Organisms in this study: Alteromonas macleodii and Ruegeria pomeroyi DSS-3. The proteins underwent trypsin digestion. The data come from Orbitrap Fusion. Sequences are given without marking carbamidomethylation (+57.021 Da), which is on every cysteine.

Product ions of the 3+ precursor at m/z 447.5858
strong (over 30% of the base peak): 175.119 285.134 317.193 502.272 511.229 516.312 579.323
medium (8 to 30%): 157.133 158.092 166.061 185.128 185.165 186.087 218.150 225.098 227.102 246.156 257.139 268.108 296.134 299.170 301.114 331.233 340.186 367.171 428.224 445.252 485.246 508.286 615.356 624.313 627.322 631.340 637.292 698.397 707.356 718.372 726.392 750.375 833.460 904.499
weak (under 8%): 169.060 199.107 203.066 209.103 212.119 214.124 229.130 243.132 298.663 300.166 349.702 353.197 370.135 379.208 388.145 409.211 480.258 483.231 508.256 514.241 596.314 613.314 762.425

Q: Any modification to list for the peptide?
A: No reportable modification.

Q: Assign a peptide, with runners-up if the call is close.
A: VISHAAFLGQAAR
Match confidence: very high, 99%
Other possibilities: none

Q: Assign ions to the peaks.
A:
158.09	y1-NH3
175.12	y1
185.17	a2
229.13	y2-NH3
246.16	y2
296.13	internal-SHA
299.17	internal-LGQ
300.17	y3-NH3
317.19	y3
367.17	internal-SHAA
428.22	y4-NH3
445.25	y4
485.25	y5-NH3
502.27	y5
508.29	b5
579.32	b6
615.36	y6
698.40	a7
726.39	b7
762.43	y7
833.46	y8
904.50	y9
Probably mixed in: FHPELSDGQIAK/3 at m/z 447.90, with y2 218.15, b2 285.13, y3 331.23, b4 511.23, y5 516.31, b5 624.31, y6 631.34, y7 718.37